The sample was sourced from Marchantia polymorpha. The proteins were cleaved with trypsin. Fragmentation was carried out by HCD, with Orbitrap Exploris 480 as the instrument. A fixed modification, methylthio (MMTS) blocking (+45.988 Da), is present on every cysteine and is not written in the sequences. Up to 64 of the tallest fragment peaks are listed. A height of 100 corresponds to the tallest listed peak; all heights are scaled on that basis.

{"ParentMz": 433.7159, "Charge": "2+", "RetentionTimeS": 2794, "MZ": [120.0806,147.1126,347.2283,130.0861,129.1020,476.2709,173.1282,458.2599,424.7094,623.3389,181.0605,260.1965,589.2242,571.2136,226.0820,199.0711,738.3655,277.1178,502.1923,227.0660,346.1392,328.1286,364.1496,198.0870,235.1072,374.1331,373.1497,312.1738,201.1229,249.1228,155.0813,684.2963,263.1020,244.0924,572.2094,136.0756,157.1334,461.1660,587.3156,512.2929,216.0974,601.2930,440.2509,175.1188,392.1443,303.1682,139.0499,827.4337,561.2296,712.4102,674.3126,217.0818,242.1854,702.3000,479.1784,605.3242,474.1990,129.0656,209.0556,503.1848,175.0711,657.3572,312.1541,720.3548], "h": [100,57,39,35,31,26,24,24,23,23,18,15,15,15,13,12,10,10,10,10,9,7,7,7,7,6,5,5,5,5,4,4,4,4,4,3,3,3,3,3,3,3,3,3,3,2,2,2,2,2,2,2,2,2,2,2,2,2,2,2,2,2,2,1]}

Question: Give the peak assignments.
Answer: y(1) 147.1126; y(2) 260.1965; y(3) 347.2283; y(4) 476.2709; y(5) 623.3389; y(5)^2+ 312.1738; y(6) 738.3655; b(2) 244.0924; y(1)-18 129.1020; y(1)-17 130.0861; y(2)-18 242.1854; y(4)-18 458.2599; y(5)-18 605.3242; y(5)-18^2+ 303.1682; y(6)-18 720.3548; b(2)-18 226.0820; b(2)-17 227.0660; b(3)-18 373.1497; b(3)-17 374.1331; b(4)-18 502.1923; b(5)-18 589.2242; a(2) 216.0974; precursor-18^2+ 424.7094; internal SL-28 173.1282; internal ES-18 199.0711; internal SL 201.1229; internal ES 217.0818; internal DF-28 235.1072; internal FE-28 249.1228; internal DF 263.1020; internal FE 277.1178; internal FES-18 346.1392; internal FES 364.1496; internal DFE 392.1443; internal DFES 479.1784; immonium F 120.0806

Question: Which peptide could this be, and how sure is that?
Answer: QDFESLK [very high, 99%]

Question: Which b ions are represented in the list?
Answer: b2.

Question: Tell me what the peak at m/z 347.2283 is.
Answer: m/z 347.2283, ion y(3), the last 3 residues (SLK), charge 1+.

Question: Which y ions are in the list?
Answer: y1, y2, y3, y4, y5 and y6.